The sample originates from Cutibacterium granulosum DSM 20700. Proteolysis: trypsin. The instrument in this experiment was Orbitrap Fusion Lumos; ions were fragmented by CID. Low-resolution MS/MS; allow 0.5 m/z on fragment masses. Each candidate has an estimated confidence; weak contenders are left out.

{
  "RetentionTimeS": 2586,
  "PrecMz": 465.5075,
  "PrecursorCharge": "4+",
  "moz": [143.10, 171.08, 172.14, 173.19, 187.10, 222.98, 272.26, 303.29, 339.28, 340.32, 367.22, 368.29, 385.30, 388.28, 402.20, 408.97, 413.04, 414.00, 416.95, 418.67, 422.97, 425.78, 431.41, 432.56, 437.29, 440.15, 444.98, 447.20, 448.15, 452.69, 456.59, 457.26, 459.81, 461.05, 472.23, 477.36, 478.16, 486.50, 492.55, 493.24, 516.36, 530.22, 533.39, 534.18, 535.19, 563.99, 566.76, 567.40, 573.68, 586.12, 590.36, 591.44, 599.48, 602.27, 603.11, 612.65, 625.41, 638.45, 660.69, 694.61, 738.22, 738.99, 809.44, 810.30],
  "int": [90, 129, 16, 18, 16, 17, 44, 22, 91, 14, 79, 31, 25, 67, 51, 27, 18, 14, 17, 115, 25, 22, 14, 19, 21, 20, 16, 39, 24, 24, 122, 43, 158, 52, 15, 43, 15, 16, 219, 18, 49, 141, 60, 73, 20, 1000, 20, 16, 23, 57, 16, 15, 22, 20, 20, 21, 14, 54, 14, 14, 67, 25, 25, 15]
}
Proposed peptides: {"GITISIAHIEYQTEKR": "very strong"}
Modified residues: none; Monoisotopic mass: 1857.9949 Da; Mass error: +3.2 ppm; Backbone bonds with an ion: 5 of 15; Measured neutral mass: 1858.001 Da
Matched peaks:
- 303.29: y2
- 533.39: y4
- 738.22: y12^2
- 492.55: y12^3
- 530.22: y13^3
- 563.99: y14^3
- 171.08: b2
- 272.26: b3
- 385.30: b4
- 516.36: y4-NH3
- 367.22: b4-H2O
- 143.10: a2